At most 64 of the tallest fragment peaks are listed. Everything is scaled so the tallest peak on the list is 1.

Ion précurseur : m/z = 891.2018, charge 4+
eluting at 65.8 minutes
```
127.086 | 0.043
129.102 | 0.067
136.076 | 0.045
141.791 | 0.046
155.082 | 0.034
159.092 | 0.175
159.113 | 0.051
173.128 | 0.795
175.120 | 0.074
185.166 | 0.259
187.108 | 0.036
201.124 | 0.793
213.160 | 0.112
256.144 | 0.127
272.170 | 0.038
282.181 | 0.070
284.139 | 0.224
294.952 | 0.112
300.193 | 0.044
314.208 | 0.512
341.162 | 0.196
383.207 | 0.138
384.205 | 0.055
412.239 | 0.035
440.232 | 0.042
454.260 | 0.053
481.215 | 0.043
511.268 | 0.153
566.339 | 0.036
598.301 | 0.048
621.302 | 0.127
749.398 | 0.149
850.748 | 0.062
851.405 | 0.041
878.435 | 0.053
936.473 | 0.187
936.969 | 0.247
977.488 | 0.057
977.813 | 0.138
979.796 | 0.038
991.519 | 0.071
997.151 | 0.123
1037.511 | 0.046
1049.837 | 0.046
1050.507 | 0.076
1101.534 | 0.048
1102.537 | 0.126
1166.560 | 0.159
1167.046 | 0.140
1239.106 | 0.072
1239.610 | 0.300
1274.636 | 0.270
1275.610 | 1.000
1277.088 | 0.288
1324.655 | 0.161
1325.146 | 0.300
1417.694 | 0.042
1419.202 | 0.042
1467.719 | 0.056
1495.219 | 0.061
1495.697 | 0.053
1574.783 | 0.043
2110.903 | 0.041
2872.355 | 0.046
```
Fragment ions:
mz,ion
175.120,y1+ +R
272.170,y2+ +P
621.302,y5+ +GEY
749.398,y6+ +K
878.435,y7+ +E
991.519,y8+ +L
936.473,y15++
1239.106,y20++
1274.636,y21++ +A
1419.202,y23++ +W[Trp->Kynurenin]V
1467.719,y24++ +P
1050.507,y27+++ +SAG
201.124,b2+ +SI
314.208,b3+ +I
173.128,a2+
282.181,int IVS-H2O
300.193,int IVS
136.076,Y immonium
159.092,W immonium
936.969,y15++ M+1
Potential peptides:
- SIIVSAGPW[Trp->Kynurenin]VAFEQSNFRGEMFILEKGEYPR	low, 40%

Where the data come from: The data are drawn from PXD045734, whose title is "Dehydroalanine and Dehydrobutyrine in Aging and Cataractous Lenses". Biological source: Homo sapiens. Lens regions homogenized and split into water-soluble, urea-soluble and urea-insoluble fractions; reduced, alkylated, trypsin-digested, STAGE-tip cleaned; nanoLC C18 90-min gradient, Q Exactive Plus, data-dependent HCD MS/MS. The sample was digested using trypsin. The peptide ions were fragmented by HCD.